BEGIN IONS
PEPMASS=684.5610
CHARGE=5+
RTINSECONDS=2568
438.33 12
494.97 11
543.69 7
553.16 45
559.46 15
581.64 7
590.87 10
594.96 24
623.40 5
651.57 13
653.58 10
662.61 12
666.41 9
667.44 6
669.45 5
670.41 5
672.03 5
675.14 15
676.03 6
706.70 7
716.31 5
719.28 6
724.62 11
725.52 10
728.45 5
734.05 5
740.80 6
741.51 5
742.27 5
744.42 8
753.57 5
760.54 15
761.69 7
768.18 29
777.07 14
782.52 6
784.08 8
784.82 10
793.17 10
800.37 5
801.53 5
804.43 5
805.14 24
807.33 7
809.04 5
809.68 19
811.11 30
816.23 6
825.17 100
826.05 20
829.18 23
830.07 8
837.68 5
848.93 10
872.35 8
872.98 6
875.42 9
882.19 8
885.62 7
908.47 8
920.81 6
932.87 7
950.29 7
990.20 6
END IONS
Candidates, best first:
* ALEHHSEAIEALFAHIPGLKVVM(ox)PSTPYDTK at M+1, 0.95
Modifications: oxidation on M23 | Monoisotopic mass: 3416.7439 Da
Fragment matches:
825.17	y(15)(2+)
553.16	b(15)(3+)
811.11	y(7)
594.96	b(11)(2+)
829.18	b(15)(2+)
675.14	b(6)
760.54	b(14)(2+)
559.46	b(10)(2+)
438.33	b(8)(2+)
793.17	y(7)-H2O
875.42	b(8)
872.35	y(24)(3+) or y(16)-H2O(2+)
676.03	b(6) isotope

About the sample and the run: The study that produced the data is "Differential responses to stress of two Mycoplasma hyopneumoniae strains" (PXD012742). Organisms in this study: Mesomycoplasma hyopneumoniae J and Mesomycoplasma hyopneumoniae 7448. The proteins had been digested by trypsin. Fragmentation: CID; instrument: LTQ Orbitrap Elite. Fragments were measured at unit resolution, so match them within 0.5 m/z.